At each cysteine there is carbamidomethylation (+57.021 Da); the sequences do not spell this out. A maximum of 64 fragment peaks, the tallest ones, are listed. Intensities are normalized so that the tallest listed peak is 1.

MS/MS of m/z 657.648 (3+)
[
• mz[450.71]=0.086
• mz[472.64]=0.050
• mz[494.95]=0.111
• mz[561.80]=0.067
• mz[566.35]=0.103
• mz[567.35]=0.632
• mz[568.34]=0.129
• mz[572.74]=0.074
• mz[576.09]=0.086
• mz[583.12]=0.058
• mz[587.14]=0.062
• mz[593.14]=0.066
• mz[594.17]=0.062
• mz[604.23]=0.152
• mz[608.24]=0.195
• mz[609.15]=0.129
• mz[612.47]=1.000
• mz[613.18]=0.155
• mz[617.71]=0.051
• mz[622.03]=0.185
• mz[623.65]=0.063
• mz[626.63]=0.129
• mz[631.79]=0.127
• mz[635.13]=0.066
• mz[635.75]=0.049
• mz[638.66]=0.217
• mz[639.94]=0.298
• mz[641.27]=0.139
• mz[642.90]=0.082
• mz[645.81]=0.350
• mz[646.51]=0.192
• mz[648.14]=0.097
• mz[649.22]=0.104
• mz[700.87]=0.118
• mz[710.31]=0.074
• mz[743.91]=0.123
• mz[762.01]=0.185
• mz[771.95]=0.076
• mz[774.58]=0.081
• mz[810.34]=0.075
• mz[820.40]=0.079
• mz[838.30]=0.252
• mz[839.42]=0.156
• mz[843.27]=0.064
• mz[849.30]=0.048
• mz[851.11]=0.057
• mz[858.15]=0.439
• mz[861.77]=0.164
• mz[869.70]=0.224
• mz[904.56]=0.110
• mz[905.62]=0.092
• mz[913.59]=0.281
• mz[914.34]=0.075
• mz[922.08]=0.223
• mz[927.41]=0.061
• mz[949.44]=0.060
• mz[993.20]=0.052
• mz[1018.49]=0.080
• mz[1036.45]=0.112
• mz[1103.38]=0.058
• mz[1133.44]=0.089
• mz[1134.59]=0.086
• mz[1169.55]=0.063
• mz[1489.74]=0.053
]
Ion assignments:
567.35 y11^2
858.15 y16^2
645.81 b12-H2O^2 or b12-NH3^2
838.30 b7
869.70 b16^2
922.08 y17^2
839.42 b7 M+1
743.91 y14^2
1036.45 y10
1133.44 y11
576.09 b10^2
1018.49 y10-H2O
949.44 y9
635.75 y12^2
Sequences that fit: {"KQVESEHPSEGVVDSESK": "99%"}
Elemental formula: C81H131N23O34 | Calculated mass: 1969.9229 Da | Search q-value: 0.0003 | Protein match: protein-disulfide reductase (KP509_32G016200, A0A8T2QR32) | Position in protein: 565-582 | Organism: Ceratopteris richardii

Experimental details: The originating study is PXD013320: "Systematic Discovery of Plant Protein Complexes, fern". Biological source: Ceratopteris richardii. Sample conditions: run type: fraction series; material: frond extract; extract: native extract, size exclusion chromatography. Digestion protease: trypsin. The mass spectrometer was Orbitrap Fusion. Fragment tolerance: 0.5 m/z.